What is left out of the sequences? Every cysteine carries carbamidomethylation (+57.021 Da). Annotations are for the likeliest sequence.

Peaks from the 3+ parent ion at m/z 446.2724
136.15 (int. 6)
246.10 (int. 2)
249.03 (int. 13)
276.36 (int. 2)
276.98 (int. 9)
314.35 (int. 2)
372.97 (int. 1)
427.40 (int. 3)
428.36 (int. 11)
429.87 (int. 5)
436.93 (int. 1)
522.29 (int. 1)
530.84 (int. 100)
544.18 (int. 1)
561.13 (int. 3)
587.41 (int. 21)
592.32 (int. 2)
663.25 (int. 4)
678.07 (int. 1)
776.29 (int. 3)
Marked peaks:
* 663.25 = y6
* 776.29 = y7
* 530.84 = y10^2
* 587.41 = y11^2
* 276.98 = b2
* 561.13 = b5
* 249.03 = a2
ID: YLGNIIAAVFKK (high)
Formula: C65H105N15O15 | Monoisotopic mass: 1335.7915 Da | Precursor mass error: +2.9 ppm | Cleavages seen: 4 of 11 | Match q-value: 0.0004 | Protein: DNA-directed RNA polymerase subunit beta' (rpoC, A0A2T5IJC0) | Observed mass: 1335.795 Da | Order taken from the database: G3-I5, A7-K12

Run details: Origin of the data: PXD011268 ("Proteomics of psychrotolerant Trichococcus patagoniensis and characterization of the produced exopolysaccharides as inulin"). The origin of the sample is Trichococcus patagoniensis. Recorded for this sample: strain: DSM 18806T; material: cells; treatment: growth at 30 °C; extract: French press lysate, in-gel tryptic digest; fraction: gel slice a. Digest: trypsin. MS/MS on LTQ Orbitrap, fragmentation by CID. Fragment masses are of low resolution, good to about 0.5 m/z.